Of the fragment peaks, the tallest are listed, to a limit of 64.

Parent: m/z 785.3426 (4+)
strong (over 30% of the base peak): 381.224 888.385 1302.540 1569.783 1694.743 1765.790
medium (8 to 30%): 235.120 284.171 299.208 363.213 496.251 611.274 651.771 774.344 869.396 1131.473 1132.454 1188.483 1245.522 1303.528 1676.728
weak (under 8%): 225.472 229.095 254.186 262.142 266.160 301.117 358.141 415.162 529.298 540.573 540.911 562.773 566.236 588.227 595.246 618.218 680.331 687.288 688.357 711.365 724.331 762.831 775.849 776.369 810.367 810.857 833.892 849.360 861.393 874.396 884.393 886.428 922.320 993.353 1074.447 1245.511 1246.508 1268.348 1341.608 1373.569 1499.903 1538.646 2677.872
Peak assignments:
y2+ +HK 284.171
y3+ +P 381.224
y4+ +D 496.251
y5+ +D 611.274
y6+ +Y 774.344
y7+ +N 888.385
y9+ +GE 1074.447
y10+ +G 1131.473
y10++ 566.236
y11+ +G 1188.483
y12+ +G 1245.511
y13+ +G 1302.540
y13++ 651.771
y14+ +A 1373.569
y14++ 687.288
b2+ +[Carbamidomethyl]-LK 299.208
b4+ +TE 529.298
b8+ 886.428
b17++ 775.849
b19+ +SG 1694.743
b20+ +A 1765.790
y2-H2O+ 266.160
y3-H2O+ 363.213
b8-NH3+ 869.396
b18-H2O++ 810.367
b18-NH3++ 810.857
b19-H2O+ 1676.728
b20-H2O++ 874.396
internal-GGGG 229.095
internal-PH 235.120
internal-GDQ 301.117
y12+ iso1 1246.508
Peptide matches:
* [Carbamidomethyl]-LKTENAGDQHGGGGGGGSGAAGGGGGENYDDPHK 0.70
Neutral mass: 3137.341 Da

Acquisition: Species sampled: Mus musculus. Sample details: strain: NOD; material: pancreatic islets. Digested with trypsin. Instrument used: timsTOF. These are deconvoluted peaks, so an ion of higher charge, the precursor included, can appear at its 1+ m/z.